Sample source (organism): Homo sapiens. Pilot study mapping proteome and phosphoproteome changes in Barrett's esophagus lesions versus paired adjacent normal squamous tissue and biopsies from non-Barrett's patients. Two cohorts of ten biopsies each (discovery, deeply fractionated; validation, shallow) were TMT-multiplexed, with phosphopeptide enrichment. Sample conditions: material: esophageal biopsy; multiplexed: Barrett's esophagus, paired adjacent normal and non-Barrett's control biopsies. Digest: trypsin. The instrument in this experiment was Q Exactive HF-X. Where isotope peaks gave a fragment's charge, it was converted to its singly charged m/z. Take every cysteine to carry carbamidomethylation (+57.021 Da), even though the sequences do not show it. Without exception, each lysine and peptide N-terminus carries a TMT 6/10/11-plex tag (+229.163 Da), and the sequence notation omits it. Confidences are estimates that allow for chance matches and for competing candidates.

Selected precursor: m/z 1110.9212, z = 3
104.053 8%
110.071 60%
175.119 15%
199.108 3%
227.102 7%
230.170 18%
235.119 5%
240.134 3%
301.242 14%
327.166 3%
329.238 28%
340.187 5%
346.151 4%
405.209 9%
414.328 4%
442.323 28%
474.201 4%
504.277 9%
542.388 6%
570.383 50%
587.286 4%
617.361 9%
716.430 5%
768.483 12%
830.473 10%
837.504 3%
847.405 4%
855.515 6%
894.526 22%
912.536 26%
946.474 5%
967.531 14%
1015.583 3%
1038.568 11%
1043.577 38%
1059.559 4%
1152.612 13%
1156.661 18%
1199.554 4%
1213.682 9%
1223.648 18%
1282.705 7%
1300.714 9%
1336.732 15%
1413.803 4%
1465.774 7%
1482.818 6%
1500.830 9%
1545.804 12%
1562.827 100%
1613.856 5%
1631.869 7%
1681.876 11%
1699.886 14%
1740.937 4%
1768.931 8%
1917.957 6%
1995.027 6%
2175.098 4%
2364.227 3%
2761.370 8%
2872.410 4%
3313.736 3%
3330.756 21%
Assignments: 104.053 is imm M, 110.071 is imm H, 175.119 is y1, 199.108 is int PT, 227.102 is int PE, 230.170 is tag ion, 235.119 is int HP, 301.242 is a1, 327.166 is int QPT, 329.238 is b1, 340.187 is int PEL, 405.209 is y3, 414.328 is a2, 442.323 is b2, 474.201 is int PTSGM, 504.277 is y4, 542.388 is a3, 570.383 is b3, 587.286 is int PTSGMI, 617.361 is y5, 716.430 is y6, 768.483 is b5, 830.473 is y7, 837.504 is b6-H2O, 855.515 is b6, 894.526 is b7-H2O, 912.536 is b7, 967.531 is y8, 1015.583 is a8, 1038.568 is y9, 1043.577 is b8, 1152.612 is y10, 1156.661 is b9, 1213.682 is b10, 1223.648 is y11, 1282.705 is b11-H2O, 1300.714 is b11, 1336.732 is y12, 1413.803 is b12, 1465.774 is y13, 1482.818 is b13-H2O, 1500.830 is b13, 1545.804 is y14-NH3, 1562.827 is y14, 1613.856 is b14-H2O, 1631.869 is b14, 1681.876 is y15-H2O, 1699.886 is y15, 1740.937 is a15, 1768.931 is b15, 1917.957 is y17, 1995.027 is b17, 2175.098 is y20, 2364.227 is b21, 2761.370 is y26, 2872.410 is y27-NH3, 3330.756 is p
Ranking:
1. VIQPTSGMIGSLSMHPELANAHNVIVTER, 99%
PTMs: only the fixed ones
Chemical formula: C141[13C]4H241N40[15N]O44S2
Theoretical neutral mass: 3329.7427 Da
Matched intensity: 97%
Protein: Desmoglein-1 (DSG1, Q02413)
Measured neutral mass: 3329.742 Da